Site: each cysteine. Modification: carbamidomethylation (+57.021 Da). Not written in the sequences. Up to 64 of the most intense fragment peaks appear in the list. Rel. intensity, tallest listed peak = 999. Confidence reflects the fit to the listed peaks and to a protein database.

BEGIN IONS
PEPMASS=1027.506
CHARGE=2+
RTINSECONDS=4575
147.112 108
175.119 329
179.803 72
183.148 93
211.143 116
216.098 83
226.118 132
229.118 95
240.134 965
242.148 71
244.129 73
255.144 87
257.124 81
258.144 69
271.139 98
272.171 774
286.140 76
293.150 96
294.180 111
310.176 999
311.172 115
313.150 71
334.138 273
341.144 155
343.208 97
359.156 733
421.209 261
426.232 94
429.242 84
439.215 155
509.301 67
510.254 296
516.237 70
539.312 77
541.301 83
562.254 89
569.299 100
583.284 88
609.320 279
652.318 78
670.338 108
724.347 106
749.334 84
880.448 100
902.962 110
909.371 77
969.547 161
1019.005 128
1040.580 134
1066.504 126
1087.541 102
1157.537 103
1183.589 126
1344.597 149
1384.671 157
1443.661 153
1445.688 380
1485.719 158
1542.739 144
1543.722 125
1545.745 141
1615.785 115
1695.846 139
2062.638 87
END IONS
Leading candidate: KDDPLTNLNTAFDVAEKY
Reliability: 0.99
Also possible: none close
PTMs: none | Molecular formula: C91H140N22O32 | Theoretical neutral mass: 2053.0004 Da | Matched intensity: 61% | Bond coverage: 11 of 17 | Source protein: Alpha-actinin-1 (ACTN1, P12814) | Protein's organism: Homo sapiens | Precursor neutral mass: 2052.997 Da
Assigned peaks: 310.176 y2, 439.215 y3, 510.254 y4, 609.320 y5, 724.347 y6, 1157.537 y10, 1384.671 y12, 1485.719 y13, 1695.846 y15, 244.129 b2, 359.156 b3, 569.299 b5, 670.338 b6, 1183.589 b11, 1445.688 b13, 1615.785 b15, 293.150 y2-NH3, 421.209 y3-H2O, 226.118 b2-H2O, 341.144 b3-H2O, 652.318 b6-H2O, 880.448 b8-NH3, 1019.005 precursor-NH3++, 183.148 int(PL-CO), 211.143 int(PL), 216.098 int(TN), 240.134 int(EK-H2O), 258.144 int(EK), 286.140 int(DVA), 334.138 int(AFD), 426.232 int(PLTN)

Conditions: This one is from Homo sapiens. Fragment ions were generated by HCD.